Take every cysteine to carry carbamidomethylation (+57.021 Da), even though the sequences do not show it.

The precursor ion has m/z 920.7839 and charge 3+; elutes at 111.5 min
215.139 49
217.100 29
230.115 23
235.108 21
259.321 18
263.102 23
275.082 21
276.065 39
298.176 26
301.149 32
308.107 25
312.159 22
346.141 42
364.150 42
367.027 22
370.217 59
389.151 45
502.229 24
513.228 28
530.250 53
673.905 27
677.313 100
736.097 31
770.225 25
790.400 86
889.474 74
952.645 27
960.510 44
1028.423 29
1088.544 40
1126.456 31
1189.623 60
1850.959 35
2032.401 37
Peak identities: 370.217: y_3; 530.250: y_4; 677.313: y_5; 790.400: y_6; 889.474: y_7; 960.510: y_8; 1088.544: y_9; 1189.623: y_10; 263.102: b_2; 364.150: b_3; 1028.423: b_8; 513.228: y_4-NH3; 346.141: b_3-H2O; 235.108: a_2; 215.139: internal TL; 230.115: internal TQ; 275.082: internal CN; 276.065: internal CD; 301.149: internal TQA; 308.107: internal FC; 389.151: internal LCD; 502.229: internal LCDL
Best match: FDTLCDLYDTLTITQAVIFCNTK(+8)
Assignment confidence: 99%
Calculated mass: 2759.3278 Da; Mass error: +0.8 ppm; Explained intensity: 74%; Bond coverage: 11 of 22; Order not fixed by the main ion series: F1-D2, L4-Y8, D9-I13, N21-K23

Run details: The sample was sourced from Homo sapiens. SILAC labelling (light naive, heavy SBP-eIF4A1); streptavidin pulldown from lysates; pulldowns pooled; LC-MS/MS on Q Exactive. Sample conditions: strain: HEK293; material: cells; extract: streptavidin pulldown; silac mix: light naive cells vs heavy SBP-tagged eIF4A1-expressing cells. The digest was prepared with trypsin. Instrument for these spectra: Q Exactive.